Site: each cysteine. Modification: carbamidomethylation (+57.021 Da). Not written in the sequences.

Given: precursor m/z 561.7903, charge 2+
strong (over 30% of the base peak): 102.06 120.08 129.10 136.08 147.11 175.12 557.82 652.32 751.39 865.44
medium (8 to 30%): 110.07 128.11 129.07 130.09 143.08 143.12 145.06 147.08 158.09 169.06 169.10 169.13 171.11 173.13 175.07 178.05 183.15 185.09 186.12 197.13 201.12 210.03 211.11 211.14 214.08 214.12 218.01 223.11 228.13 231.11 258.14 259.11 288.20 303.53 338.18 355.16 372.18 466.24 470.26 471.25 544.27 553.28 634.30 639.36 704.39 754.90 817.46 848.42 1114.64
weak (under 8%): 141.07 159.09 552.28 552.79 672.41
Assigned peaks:
175.12,y1 +R
338.18,y2 +Y
466.24,y3 +Q
652.32,y4 +W
751.39,y5 +V
865.44,y6 +N
145.06,b2 +SG
258.14,b3 +L
372.18,b4 +N
471.25,b5 +V
158.09,y1-NH3
355.16,b4-NH3
552.79,prec-H2O++
553.28,prec-NH3++
136.08,Y immonium
159.09,W immonium
Shortlist:
* SGLNVWQYR (prob. 99%)
Precursor mass error: +3.8 ppm
Intensity explained: 36%
Backbone bonds with an ion: 7 of 8
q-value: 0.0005
Precursor neutral mass: 1121.566 Da
Residues whose order the peaks leave open: S1-G2

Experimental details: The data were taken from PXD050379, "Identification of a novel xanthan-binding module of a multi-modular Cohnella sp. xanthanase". The biological source of the sample is Cohnella sp. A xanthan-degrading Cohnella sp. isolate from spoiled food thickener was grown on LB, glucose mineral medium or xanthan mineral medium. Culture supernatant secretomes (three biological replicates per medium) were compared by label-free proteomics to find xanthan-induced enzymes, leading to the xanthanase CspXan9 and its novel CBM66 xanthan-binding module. The proteins were cleaved with trypsin. MS/MS on Q Exactive HF, fragmentation by HCD.